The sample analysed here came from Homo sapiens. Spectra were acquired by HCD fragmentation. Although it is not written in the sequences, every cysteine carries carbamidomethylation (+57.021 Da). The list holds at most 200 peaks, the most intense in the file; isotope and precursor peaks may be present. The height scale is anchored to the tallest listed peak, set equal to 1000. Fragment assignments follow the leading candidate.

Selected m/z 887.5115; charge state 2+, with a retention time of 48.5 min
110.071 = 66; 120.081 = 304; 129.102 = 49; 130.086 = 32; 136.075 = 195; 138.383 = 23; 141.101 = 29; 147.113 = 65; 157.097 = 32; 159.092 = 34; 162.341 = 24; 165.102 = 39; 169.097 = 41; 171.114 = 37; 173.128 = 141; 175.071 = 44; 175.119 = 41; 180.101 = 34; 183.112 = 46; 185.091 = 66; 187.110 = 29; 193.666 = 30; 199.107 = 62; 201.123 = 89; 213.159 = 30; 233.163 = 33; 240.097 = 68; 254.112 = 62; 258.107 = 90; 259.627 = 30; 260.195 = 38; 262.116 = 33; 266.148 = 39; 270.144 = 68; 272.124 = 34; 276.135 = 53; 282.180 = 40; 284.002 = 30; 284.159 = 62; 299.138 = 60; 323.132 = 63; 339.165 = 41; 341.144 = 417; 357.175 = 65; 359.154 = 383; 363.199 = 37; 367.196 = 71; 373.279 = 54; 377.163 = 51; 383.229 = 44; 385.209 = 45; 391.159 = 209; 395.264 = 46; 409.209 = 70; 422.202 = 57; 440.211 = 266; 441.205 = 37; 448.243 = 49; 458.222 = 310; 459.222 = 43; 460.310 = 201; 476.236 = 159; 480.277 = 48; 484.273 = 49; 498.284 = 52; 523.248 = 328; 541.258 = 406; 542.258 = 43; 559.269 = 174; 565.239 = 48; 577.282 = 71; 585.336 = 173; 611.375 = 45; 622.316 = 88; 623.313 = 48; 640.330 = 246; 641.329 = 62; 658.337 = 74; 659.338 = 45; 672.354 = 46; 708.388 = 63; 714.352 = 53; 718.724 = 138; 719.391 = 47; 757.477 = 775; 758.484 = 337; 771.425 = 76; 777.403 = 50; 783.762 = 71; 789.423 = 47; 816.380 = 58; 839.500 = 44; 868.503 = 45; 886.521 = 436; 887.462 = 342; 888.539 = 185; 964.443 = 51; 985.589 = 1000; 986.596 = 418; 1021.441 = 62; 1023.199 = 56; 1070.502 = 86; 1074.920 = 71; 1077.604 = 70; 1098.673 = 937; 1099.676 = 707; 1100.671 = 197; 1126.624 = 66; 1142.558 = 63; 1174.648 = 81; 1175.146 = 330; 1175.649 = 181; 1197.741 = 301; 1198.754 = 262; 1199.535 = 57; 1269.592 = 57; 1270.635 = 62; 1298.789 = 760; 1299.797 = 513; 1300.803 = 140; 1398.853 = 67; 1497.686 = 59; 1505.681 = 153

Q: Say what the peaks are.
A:
ion	m/z
y1-H2O	129.102
y1-NH3	130.086
y1	147.113
int PT-CO	171.114
int TV-CO	173.128
b2	175.071
int TV-H2O	183.112
int PT	199.107
int TV	201.123
int VL	213.159
b3-H2O	258.107
y2	260.195
b4-H2O	359.154
y3	373.279
b4	377.163
int PTVS	385.209
b5-H2O	458.222
b5-H2O 13C	459.222
y4	460.310
b5	476.236
b6-H2O	559.269
b6	577.282
int PTVSLI	611.375
b7-H2O	658.337
b7-H2O 13C	659.338
y7	757.477
y7 13C	758.484
b8-H2O	771.425
b8	789.423
y8-H2O	868.503
y9	985.589
y9 13C	986.596
y10	1098.673
y10 13C	1099.676
y10 13C2	1100.671
y11	1197.741
y11 13C	1198.754
y12	1298.789
y12 13C	1299.797
y12 13C2	1300.803

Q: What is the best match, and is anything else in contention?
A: SSTTVTVLVEPTVSLIK
Match confidence: 0.99

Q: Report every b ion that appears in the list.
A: b2, b4, b5, b6 and b8.

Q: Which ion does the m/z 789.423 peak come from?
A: What appears at m/z 789.423 is b8, namely the first 8 residues (SSTTVTVL), charge 1+.

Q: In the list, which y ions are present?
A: y1, y2, y3, y4, y7, y9, y10, y11 and y12.